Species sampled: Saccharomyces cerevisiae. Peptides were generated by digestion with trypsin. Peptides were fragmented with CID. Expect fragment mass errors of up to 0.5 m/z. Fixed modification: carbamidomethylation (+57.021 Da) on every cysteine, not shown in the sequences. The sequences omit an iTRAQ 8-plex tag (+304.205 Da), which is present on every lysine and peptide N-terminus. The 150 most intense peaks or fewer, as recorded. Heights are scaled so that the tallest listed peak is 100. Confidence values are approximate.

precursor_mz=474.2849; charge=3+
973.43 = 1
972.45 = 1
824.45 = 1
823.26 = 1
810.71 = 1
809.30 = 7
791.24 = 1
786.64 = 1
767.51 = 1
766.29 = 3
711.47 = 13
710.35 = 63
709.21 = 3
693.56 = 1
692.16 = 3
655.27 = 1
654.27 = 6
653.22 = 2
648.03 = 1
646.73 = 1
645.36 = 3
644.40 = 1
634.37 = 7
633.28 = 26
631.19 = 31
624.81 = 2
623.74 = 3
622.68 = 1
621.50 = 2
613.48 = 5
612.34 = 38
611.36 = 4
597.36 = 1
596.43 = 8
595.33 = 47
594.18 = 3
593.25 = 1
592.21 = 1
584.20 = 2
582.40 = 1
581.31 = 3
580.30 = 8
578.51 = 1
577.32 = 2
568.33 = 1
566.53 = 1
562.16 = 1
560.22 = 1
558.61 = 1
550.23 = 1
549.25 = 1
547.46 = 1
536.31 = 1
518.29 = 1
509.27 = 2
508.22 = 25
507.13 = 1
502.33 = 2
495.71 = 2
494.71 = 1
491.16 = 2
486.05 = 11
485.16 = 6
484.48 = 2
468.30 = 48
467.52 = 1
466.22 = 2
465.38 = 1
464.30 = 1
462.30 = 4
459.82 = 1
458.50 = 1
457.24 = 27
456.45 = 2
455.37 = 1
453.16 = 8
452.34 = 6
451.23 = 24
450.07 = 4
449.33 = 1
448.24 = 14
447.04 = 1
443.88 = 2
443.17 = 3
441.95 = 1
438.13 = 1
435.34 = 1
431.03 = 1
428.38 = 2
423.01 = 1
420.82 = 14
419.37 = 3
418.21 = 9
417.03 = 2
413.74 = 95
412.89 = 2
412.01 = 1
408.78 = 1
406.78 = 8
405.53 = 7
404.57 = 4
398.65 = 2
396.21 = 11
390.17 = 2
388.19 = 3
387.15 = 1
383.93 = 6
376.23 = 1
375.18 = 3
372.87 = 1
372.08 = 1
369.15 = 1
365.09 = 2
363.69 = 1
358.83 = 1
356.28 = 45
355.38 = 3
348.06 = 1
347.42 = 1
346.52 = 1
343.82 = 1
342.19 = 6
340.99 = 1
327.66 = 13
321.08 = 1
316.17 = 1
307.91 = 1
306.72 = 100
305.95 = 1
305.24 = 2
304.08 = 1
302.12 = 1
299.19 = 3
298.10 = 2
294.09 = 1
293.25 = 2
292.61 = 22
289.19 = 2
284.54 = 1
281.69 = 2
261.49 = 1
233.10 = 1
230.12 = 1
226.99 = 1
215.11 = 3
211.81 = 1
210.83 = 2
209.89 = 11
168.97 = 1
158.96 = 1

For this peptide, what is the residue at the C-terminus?
K, that is, lysine.

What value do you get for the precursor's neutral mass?
Evaluating 3 × (m/z − 1.00728) gives 1419.833 Da.

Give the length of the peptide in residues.
Residues: 8.

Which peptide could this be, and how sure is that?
{"IGHVDSGK": 0.99}

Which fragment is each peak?
209.89 is b1^2, 306.72 is b3^2, 356.28 is b4^2, 390.17 is a1, 396.21 is y5-H2O^2, 413.74 is b5^2, 418.21 is b1, 419.37 is b1 M+1, 448.24 is b6-H2O^2, 451.23 is y1, 452.34 is y1 M+1, 457.24 is b6^2 or b2-H2O, 468.30 is parent-H2O^3, 486.05 is b7^2, 508.22 is y2, 509.27 is y2 M+1, 577.32 is y3-H2O, 578.51 is y3-H2O M+1, 595.33 is y3, 596.43 is y3 M+1, 612.34 is b3, 613.48 is b3 M+1, 710.35 is y4

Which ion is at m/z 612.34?
The ion observed at m/z 612.34 is b3. It represents the first 3 residues (IGH), charge 1+.

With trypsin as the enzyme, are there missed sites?
It has none.

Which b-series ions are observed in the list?
b1, b3, b4, b5 and b7.

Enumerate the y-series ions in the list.
y1, y2, y3 and y4.